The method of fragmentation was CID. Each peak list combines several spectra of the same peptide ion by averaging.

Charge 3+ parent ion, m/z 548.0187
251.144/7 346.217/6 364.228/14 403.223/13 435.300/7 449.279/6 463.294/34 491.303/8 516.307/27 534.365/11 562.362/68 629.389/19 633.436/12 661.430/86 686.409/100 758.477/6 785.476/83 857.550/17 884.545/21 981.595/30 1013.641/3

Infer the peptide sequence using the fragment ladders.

Precursor m/z = 548.0187, charge = 3+, neutral mass = 1641.034 Da.

Beginning at water plus a proton (19.018), read the y ions from the C-terminus:
y 403.223: +384.205 = a stretch that the mass alone does not identify
y 516.307: +113.084 = L/I
y 629.389: +113.082 = L/I
y 686.409: +57.020 = G
y 785.476: +99.067 = V
y 884.545: +99.069 = V
y 981.595: +97.050 = P
End of the y ladder to MH+: 660.45 = a stretch that the mass alone does not identify

b series | from N-terminus | start H+ (1.007):
b2 251.144: +250.137 = a gap that may be H + L/I (this step gives no order)
b3 364.228: +113.084 = L/I
b4 463.294: +99.066 = V
b5 562.362: +99.068 = V
b6 661.430: +99.068 = V
b7 758.477: +97.047 = P
b8 857.550: +99.073 = V
b 1013.641: +156.091 = a gap that may be R, or G + V (this step gives no order)

Combined: <250.137>LVVVPVVGLL<384.205>. These steps give only the mass of each gap. Each L may be isoleucine.

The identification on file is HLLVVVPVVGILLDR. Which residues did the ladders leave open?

Gap 250.137 -> HL (250.143)
Gap 384.205 -> LDR (384.212)
The whole peptide comes to 1641.034 Da, against 1641.034 measured.

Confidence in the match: 99%
Interpreted peaks: 403.223 (y3+), 516.307 (y4+), 629.389 (y5+), 686.409 (y6+), 785.476 (y7+), 884.545 (y8+), 981.595 (y9+), 491.303 (y9++), 251.144 (b2+), 364.228 (b3+), 463.294 (b4+), 562.362 (b5+), 661.430 (b6+), 758.477 (b7+), 857.550 (b8+), 1013.641 (b10+), 346.217 (b3-H2O+), 435.300 (a4+), 534.365 (a5+), 633.436 (a6+)